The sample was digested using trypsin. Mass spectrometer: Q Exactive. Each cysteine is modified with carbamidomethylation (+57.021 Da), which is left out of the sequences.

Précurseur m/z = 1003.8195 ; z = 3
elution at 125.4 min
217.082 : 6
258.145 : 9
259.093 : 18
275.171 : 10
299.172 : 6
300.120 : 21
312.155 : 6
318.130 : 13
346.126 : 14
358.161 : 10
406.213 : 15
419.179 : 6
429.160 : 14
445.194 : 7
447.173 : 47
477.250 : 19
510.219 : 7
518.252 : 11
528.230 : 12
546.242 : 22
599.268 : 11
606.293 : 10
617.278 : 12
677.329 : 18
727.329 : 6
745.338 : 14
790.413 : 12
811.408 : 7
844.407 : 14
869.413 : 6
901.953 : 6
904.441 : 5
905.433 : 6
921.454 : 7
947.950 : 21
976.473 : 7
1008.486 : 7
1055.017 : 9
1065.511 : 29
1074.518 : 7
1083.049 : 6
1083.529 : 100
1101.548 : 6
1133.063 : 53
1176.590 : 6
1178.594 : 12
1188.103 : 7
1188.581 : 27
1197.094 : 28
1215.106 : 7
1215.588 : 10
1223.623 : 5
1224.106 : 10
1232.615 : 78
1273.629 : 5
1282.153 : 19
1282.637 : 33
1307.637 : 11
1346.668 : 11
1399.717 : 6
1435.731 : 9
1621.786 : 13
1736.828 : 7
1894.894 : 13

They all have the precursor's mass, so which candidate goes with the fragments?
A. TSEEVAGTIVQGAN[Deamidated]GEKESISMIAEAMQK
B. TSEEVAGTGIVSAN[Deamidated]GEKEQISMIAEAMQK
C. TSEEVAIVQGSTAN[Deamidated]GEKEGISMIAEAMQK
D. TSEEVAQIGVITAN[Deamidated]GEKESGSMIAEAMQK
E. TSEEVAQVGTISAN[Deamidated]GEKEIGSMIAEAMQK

Option E. b and y ion matches: 18 for A, 17 for B, 25 for C, 19 for D and 32 for E.

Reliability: high
Fragment assignments:
- 1083.53: y21++
- 1232.62: y24++
- 1133.06: y22++
- 447.17: b4+
- 1065.51: y10+
- 1197.09: y23++
- 1188.58: y23-NH3++
- 546.24: b5+
- 300.12: b3-H2O+
- 947.95: y18++
- 477.25: y4+
- 1282.15: y25++
- 259.09: int. EE
- 677.33: y6+
- 406.21: y3+
- 844.41: b8+
- 429.16: b4-H2O+
- 745.34: b7+
- 346.13: int. SEE
- 1621.79: y15+
- 318.13: b3+
- 1894.89: y18+
- 617.28: b6+
- 528.23: b5-H2O+
- 790.41: y7+
- 1178.59: y11+
- 599.27: b6-H2O+
- 1307.64: y12+
- 1346.67: y26++
- 1224.11: y24-NH3++
- 358.16: int. EEV
- 275.17: y2+
- 606.29: y5+
- 1055.02: y20++
- 1435.73: y13+
- 258.15: y2-NH3+
- 1736.83: y16+
- 445.19: int. SEEV
- 811.41: y15++
- 1008.49: y9+
- 1074.52: y21-H2O++
- 921.45: y8+
- 217.08: int. SE
- 419.18: a4+
- 727.33: b7-H2O+
- 299.17: int. VAQ
- 904.44: y17++
- 1273.63: b13+